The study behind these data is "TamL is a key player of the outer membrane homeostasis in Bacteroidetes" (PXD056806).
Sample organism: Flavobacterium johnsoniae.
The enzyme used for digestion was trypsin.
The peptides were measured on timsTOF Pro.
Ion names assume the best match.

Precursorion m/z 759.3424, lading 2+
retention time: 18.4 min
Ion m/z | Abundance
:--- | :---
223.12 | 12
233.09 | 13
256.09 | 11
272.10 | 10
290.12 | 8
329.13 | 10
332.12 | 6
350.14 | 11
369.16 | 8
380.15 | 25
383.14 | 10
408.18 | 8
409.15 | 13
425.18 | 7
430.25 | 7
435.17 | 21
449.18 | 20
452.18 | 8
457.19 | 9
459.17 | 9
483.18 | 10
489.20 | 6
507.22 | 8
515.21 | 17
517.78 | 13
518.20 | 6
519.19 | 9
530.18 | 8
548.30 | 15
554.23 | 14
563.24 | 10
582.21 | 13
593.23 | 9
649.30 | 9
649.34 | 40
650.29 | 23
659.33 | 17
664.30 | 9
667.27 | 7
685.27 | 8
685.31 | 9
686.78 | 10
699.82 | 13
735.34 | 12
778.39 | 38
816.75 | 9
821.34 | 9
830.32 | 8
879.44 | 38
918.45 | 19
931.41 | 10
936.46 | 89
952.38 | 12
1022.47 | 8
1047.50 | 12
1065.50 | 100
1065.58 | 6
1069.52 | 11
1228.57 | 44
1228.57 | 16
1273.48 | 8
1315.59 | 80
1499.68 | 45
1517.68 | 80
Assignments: y5 (548.30); y6 (649.34); y7 (778.39); y8 (879.44); y9 (936.46); y10 (1065.50); y11 (1228.57); y12 (1315.59); b3 (290.12); y9-H2O (918.45); y10-H2O (1047.50); y12-H2O++ (649.30); y13-NH3++ (685.31); b3-H2O (272.10); b4-H2O (435.17); b9-H2O (952.38); precursor (1517.68); SYE internal (380.15)
ID: MASYEGTETTNSVK
Probability correct: 99%
Modifications: none; Theoretical neutral mass: 1516.6715 Da; Error: -0.9 ppm; Matched intensity: 53%; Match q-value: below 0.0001; Neutral mass: 1516.670 Da; Residues whose order the peaks leave open: M1-A2, T10-K14